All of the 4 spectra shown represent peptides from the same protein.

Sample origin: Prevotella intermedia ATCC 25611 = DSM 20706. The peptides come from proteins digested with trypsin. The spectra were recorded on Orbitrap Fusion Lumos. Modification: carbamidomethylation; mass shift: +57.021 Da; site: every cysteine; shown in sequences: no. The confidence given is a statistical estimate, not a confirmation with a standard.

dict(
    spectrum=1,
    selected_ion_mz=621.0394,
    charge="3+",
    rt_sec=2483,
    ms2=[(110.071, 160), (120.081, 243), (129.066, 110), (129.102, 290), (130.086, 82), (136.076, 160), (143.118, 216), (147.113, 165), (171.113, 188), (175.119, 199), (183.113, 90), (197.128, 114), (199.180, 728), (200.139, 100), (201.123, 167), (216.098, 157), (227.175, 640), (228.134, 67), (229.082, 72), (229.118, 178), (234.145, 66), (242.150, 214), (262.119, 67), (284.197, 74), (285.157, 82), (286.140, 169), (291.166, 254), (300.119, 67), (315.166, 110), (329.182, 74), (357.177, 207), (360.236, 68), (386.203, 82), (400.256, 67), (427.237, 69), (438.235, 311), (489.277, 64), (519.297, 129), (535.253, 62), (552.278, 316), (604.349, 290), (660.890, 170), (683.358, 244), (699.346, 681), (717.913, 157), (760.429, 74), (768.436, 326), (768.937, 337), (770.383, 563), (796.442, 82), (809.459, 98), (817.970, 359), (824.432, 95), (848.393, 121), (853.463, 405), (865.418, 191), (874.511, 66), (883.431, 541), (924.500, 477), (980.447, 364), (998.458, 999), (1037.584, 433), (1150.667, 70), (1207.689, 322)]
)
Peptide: LLVTNIGILAGIGHEGKR, 0.99
Peak identities: 175.12 y1; 360.24 y3; 489.28 y4; 683.36 y6; 796.44 y7; 853.46 y8; 427.24 y8(2+); 924.50 y9; 1037.58 y10; 519.30 y10(2+); 1150.67 y11; 1207.69 y12; 604.35 y12(2+); 660.89 y13(2+); 717.91 y14(2+); 768.44 y15(2+); 817.97 y16(2+); 874.51 y17(2+); 227.18 b2; 809.46 y16-NH3(2+); 199.18 a2; 228.13 int. GIG; 242.15 int. LAG; 284.20 int. IGI; 285.16 int. NIG; 315.17 int. VTN; 329.18 int. TNI; 386.20 int. TNIG; 110.07 imm(H); 768.94 y15(2+) iso1

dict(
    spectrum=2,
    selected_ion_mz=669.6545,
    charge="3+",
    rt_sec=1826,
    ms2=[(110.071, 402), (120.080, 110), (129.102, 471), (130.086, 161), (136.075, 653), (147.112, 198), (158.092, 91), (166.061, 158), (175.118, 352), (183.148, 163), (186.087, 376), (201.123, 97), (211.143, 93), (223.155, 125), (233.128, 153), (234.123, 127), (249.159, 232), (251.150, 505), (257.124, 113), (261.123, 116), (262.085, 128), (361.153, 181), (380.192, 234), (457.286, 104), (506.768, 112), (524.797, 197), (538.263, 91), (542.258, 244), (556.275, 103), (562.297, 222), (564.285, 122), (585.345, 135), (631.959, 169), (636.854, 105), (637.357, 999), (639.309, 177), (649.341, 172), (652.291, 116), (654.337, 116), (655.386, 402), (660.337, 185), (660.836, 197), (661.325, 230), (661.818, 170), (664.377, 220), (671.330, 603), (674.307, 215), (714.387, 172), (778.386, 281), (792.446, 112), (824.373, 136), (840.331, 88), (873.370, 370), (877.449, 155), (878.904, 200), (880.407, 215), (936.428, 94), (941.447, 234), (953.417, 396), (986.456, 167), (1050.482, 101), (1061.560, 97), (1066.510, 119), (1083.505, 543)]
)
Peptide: LHELSEDELYEQAM(ox)KR, 0.99
Peak identities: 175.12 y1; 649.34 y5; 778.39 y6; 941.45 y7; 878.90 y14(2+); 631.96 y15(3+); 251.15 b2; 380.19 b3; 824.37 b7; 953.42 b8; 1066.51 b9; 158.09 y1-NH3; 457.29 y4-CH4SO; 585.35 y5-CH4SO; 714.39 y6-CH4SO; 877.45 y7-CH4SO; 562.30 b5-H2O; 223.16 a2; 110.07 imm(H); 136.08 imm(Y)

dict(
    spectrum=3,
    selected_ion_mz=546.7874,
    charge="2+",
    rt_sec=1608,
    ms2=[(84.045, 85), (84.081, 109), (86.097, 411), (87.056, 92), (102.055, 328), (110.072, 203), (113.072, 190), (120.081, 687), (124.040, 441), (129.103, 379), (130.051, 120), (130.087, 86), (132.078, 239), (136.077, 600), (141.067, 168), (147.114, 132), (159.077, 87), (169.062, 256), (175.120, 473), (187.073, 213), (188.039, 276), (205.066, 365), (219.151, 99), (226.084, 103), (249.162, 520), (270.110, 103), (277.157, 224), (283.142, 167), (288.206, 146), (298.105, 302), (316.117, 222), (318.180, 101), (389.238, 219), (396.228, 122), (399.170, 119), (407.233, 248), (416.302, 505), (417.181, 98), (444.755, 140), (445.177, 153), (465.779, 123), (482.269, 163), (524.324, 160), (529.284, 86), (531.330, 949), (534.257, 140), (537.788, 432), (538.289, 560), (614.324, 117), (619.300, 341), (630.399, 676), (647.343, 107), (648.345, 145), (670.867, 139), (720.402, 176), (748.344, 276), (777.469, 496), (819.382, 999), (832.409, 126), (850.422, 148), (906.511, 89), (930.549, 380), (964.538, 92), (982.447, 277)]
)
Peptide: EGEFVDKIR, 0.99
Peak identities: 175.12 y1; 288.21 y2; 416.30 y3; 531.33 y4; 630.40 y5; 777.47 y6; 389.24 y6(2+); 906.51 y7; 482.27 y8(2+); 187.07 b2; 316.12 b3; 444.76 y7-H2O(2+); 169.06 b2-H2O; 298.11 b3-H2O; 445.18 b4-H2O; 102.06 a1; 159.08 a2; 537.79 precursor-H2O(2+); 84.05 imm(E-H2O); 84.08 imm(K-NH3); 86.10 imm(L/I); 120.08 imm(F); 538.29 precursor-H2O(2+) iso1

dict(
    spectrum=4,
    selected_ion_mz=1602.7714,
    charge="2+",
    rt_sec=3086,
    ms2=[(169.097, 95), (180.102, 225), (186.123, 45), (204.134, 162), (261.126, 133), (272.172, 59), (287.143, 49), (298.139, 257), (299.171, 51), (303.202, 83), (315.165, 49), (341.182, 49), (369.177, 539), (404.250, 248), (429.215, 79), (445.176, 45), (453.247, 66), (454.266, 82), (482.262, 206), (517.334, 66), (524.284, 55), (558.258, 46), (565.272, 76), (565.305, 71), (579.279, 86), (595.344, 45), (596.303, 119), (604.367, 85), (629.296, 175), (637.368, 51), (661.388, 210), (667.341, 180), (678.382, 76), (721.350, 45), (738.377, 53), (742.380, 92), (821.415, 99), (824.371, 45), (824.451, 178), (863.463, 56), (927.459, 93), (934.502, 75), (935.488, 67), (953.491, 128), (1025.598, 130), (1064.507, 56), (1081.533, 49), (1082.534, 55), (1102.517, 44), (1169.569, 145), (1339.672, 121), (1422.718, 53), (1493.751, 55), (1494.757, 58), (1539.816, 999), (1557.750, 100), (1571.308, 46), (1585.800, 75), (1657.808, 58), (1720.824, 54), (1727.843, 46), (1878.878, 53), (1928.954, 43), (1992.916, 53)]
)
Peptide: LM(ox)PAEAINAATINSAYAM(ox)GLSEEYGSITVGK, 0.99
Peak identities: 204.13 y2; 303.20 y3; 404.25 y4; 517.33 y5; 604.37 y6; 661.39 y7; 824.45 y8; 953.49 y9; 1082.53 y10; 1169.57 y11; 1339.67 y13; 1557.75 y15; 1878.88 y18; 1992.92 y19; 261.13 b2; 429.22 b4; 558.26 b5; 629.30 b6; 742.38 b7; 927.46 b9; 186.12 y2-H2O; 935.49 y9-H2O; 1422.72 y14-CH4SO; 1493.75 y15-CH4SO; 1727.84 y17-CH4SO; 678.38 b7-CH4SO; 863.46 b9-CH4SO; 934.50 b10-CH4SO; 1081.53 b11-H2O; 298.14 int. PAE; 299.17 int. AIN; 315.17 int. INS; 369.18 int. PAEA; 445.18 int. M(ox)PAE; 482.26 int. PAEAI; 596.30 int. PAEAIN; 1494.76 y15-CH4SO iso1

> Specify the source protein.
Imidazolonepropionase (hutI, A0A2D3L8A2).

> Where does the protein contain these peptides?
LLVTNIGILAGIGHEGKR (3-20), EGEFVDKIR (89-97), LHELSEDELYEQAMKR (118-133), LMPAEAINAATINSAYAMGLSEEYGSITVGK (347-377).

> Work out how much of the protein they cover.
18% coverage, from 74 of 414 residues.